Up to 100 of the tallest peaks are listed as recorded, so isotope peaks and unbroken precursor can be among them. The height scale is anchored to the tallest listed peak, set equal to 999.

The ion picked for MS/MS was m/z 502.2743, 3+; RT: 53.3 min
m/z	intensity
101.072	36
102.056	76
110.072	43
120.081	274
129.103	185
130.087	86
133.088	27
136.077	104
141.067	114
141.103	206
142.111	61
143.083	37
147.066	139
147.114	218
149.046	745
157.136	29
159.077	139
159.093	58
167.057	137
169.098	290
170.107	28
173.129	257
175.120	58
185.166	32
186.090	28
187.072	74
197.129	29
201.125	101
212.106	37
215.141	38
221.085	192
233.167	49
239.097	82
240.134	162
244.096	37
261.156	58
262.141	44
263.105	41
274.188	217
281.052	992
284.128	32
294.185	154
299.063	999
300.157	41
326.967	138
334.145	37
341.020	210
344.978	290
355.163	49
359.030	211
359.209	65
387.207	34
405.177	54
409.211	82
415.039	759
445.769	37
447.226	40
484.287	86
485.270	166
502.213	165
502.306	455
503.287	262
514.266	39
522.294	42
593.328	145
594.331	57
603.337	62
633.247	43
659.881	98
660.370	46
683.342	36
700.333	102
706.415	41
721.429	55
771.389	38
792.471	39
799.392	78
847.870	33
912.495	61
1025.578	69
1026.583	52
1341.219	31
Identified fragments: y1+ +K 147.114, y2+ +F 294.185, y3+ +D 409.211, y4+ +L 522.294, y5+ +A 593.328, y6+ +I 706.415, y10++ 603.337, y11++ +I 659.881, b2+ +GE 187.072, b3+ +I 300.157, b6+ +ERD 700.333, b7+ +V 799.392, b8+ +I 912.495, y1-H2O+ 129.103, y1-NH3+ 130.087, a2+ 159.077, imm E 102.056, imm F 120.081, y5+ M+1 594.331
Best candidate: GEIERDVIALDFK (prob. 0.99)
Modifications: none | Elemental formula: C67H109N17O22 | Precursor error: +5.2 ppm | Taxon: Saccharomyces cerevisiae | Measured neutral mass: 1503.801 Da

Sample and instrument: organism=Saccharomyces cerevisiae. Recorded for this sample: material: mitochondria; genotype: wild type; method: Orbitrap Exploris 480, DDA positive mode. Protease for the digest: trypsin. The peptide ions were fragmented by HCD.